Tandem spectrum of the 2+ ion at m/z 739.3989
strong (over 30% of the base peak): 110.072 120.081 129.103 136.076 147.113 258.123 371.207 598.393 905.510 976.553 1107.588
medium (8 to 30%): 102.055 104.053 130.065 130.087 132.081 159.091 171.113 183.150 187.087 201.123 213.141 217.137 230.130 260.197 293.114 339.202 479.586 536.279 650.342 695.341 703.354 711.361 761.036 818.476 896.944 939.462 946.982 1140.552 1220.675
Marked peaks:
147.113: y1 +K
260.197: y2 +L
598.393: y5 +PLQ
818.476: y7 +GY
905.510: y8 +S
976.553: y9 +A
1107.588: y10 +M
1220.675: y11 +L
258.123: b2 +AW
371.207: b3 +L
129.103: y1-H2O
130.087: y1-NH3
230.130: a2
339.202: int PLQ
104.053: immonium M
136.076: immonium Y
159.091: immonium W
Match: AWLMASGYPLQLK
Certainty: very high
PTMs: none
Formula: C70H108N16O17S
Mass error: +2.3 ppm
Bond coverage: 8 of 12
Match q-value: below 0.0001
Source protein: SURP and G-patch domain-containing protein 2 (Sugp2, Q8CH09)
Order taken from the database: A1-W2, G7-Y8, P9-Q11

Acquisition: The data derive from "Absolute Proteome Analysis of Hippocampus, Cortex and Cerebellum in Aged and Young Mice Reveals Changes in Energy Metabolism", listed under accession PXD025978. The sample comes from Mus musculus. Recorded for this sample: strain: C57BL/10J; extract: SDS lysate, MED FASP LysC and trypsin digest. Proteolysis was carried out with trypsin. Instrument: Q Exactive HF (fragmentation by HCD).